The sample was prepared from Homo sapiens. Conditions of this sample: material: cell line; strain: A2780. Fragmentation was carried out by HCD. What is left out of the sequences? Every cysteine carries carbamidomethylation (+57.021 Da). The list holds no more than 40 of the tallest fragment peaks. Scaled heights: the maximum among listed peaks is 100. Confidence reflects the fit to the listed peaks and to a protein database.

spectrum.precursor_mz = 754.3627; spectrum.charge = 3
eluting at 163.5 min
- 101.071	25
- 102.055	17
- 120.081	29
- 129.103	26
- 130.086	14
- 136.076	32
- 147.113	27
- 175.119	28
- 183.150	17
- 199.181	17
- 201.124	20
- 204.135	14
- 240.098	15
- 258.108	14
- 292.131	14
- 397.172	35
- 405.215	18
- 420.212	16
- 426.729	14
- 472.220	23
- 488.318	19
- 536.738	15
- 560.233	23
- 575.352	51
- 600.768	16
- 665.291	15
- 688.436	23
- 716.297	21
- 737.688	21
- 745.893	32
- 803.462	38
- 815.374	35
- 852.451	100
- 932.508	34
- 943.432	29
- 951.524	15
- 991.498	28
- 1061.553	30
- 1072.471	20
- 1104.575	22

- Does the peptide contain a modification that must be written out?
  No reportable modification.

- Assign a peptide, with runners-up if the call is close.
  PSDRMEVQEQEEDISSLIR 99%

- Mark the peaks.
  imm. Q 101.07, imm. E 102.06, y1 175.12, b8^2 472.22, y4 488.32, b9^2 536.74, y5 575.35, b10^2 600.77, b11^2 665.29, y6 688.44, b6 716.30, y7 803.46, b7 815.37, y8 932.51, b8 943.43, y9 1061.55, b9 1072.47

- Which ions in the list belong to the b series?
  b6, b7, b8, b9, b10 and b11.